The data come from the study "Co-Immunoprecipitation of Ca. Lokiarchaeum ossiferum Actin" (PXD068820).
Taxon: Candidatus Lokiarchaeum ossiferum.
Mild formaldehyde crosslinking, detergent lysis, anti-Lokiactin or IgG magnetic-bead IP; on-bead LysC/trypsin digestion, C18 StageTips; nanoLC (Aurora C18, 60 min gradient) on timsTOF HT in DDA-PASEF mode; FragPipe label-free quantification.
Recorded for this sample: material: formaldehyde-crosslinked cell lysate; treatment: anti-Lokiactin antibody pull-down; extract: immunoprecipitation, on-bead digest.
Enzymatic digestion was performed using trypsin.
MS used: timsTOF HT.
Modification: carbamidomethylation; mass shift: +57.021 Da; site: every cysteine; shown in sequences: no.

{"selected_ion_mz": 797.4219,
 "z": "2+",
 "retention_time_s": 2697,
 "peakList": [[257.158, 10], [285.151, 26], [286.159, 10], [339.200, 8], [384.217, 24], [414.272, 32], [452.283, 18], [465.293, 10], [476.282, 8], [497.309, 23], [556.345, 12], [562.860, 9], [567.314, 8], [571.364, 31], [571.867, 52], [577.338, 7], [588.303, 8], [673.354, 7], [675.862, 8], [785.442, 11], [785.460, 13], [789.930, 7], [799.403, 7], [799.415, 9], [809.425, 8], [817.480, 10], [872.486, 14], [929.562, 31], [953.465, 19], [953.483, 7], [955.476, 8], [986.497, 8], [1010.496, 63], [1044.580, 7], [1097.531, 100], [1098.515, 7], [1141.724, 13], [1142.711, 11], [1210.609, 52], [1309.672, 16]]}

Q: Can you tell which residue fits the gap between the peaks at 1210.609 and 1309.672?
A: The residue mass of valine (V) is 99.068, which matches the gap of 99.063.

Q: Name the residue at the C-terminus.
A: K, lysine.

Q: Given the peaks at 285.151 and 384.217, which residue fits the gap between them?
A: A gap of 99.066 fits valine (V), residue mass 99.068.

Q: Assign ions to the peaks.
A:
414.272	y4
577.338	y5
809.425	y7
953.483	y9
1010.496	y10
1097.531	y11
1210.609	y12
1309.672	y13
285.151	b3
384.217	b4
497.309	b5
567.314	b6-17
257.158	a3

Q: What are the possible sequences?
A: GNIVLSGGSTMYPGLK
Probability: 99%
Close rivals: none

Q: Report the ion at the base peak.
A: The peak at m/z 1097.531 comes from y11, that is, the last 11 residues (SGGSTMYPGLK), charge 1+.

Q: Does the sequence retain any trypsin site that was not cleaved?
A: Zero.

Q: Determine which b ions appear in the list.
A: b3, b4 and b5.